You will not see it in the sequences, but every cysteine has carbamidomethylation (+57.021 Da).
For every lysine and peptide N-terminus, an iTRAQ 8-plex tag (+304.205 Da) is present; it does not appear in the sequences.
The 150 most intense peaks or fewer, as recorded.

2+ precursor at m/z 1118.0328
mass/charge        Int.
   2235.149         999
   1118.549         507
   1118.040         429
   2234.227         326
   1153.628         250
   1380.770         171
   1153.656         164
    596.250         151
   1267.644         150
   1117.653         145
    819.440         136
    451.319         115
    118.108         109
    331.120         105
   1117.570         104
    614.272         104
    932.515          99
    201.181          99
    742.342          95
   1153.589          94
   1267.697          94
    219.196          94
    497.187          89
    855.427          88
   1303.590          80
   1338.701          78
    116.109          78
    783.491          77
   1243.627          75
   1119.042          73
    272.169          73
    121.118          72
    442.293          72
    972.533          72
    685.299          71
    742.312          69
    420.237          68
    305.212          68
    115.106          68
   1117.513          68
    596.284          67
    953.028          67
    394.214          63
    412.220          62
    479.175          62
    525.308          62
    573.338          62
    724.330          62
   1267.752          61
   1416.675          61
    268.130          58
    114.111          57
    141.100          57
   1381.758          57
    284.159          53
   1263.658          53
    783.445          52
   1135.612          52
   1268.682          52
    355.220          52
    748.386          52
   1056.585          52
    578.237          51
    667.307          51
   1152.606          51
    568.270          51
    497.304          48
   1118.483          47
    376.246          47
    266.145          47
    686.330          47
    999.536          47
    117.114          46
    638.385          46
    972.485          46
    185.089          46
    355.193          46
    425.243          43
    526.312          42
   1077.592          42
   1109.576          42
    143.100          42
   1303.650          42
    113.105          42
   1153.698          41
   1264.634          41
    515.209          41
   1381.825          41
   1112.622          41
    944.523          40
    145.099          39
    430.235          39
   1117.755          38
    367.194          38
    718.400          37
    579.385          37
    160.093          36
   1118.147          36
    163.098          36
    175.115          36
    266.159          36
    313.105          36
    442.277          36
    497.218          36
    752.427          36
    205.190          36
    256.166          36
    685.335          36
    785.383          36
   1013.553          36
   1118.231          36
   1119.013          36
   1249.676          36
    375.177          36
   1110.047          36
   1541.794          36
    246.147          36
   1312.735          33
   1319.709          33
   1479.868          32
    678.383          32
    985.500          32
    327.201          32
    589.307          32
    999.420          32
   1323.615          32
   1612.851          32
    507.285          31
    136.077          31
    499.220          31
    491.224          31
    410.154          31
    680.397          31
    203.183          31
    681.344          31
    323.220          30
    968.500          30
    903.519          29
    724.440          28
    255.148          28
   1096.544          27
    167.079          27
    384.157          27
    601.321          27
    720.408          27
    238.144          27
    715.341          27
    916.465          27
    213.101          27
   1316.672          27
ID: AD(-18.01)GAFAISEDTWNEPLGR
Est. probability: 35%
Precursor neutral mass: 2234.051 Da
Ions assigned: 113.105 [reporter ion], 114.111 [reporter ion], 115.106 [reporter ion], 116.109 [reporter ion], 117.114 [reporter ion], 118.108 [reporter ion], 121.118 [reporter ion], 305.212 [cleaved tag], 376.246 [b1], 425.243 [y4-NH3], 442.277 [y4], 601.321 [b4], 748.386 [b5], 819.440 [b6], 932.515 [b7], 972.485 [y8], 1303.590 [y11], 1416.675 [y12]

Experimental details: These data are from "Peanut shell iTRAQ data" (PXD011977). The sample was sourced from Arachis hypogaea. Sample details: run type: fraction series; material: shell; extract: high-pH reversed-phase peptide fraction; itraq channels: mixed treatment conditions. Digestion: trypsin. Tandem mass spectra were obtained on TripleTOF 5600.